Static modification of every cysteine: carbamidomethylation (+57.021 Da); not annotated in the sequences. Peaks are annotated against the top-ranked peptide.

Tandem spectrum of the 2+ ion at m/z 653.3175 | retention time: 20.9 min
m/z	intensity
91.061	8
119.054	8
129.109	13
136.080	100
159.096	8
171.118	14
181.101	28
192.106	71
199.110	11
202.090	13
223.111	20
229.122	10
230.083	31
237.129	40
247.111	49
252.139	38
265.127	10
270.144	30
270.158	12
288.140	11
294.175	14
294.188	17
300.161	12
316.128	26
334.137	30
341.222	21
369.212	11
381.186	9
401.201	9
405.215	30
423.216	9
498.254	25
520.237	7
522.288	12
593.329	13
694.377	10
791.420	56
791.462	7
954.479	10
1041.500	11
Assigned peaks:
294.175	y2
423.216	y3
522.288	y4
593.329	y5
694.377	y6
791.420	y7
954.479	y8
1041.500	y9
265.127	b2
405.215	y3-H2O
247.111	b2-H2O
334.137	b3-H2O
136.080	a1
237.129	a2
270.144	PTA internal
369.212	PTAV internal
401.201	TAVE internal
498.254	PTAVE internal
Sequence: YTSYPTAVEFK
Estimated probability: 99%
Chemical formula: C62H88N12O19; Monoisotopic mass: 1304.6289 Da; Share of listed intensity explained: 54%; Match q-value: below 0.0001; Protein: Oxygen-independent coproporphyrinogen III oxidase (hemN, Q9ZLH0); Position in protein: 19-29; Measured neutral mass: 1304.620 Da; Order not fixed by the main ion series: Y1-T2, F10-K11

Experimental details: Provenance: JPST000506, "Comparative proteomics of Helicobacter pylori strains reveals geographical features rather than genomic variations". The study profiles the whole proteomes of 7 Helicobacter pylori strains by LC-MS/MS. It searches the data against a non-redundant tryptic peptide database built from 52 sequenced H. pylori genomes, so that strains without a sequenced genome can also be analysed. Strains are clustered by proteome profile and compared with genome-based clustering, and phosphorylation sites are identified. Recorded for this sample: organism: Helicobacter pylori. Protease: trypsin.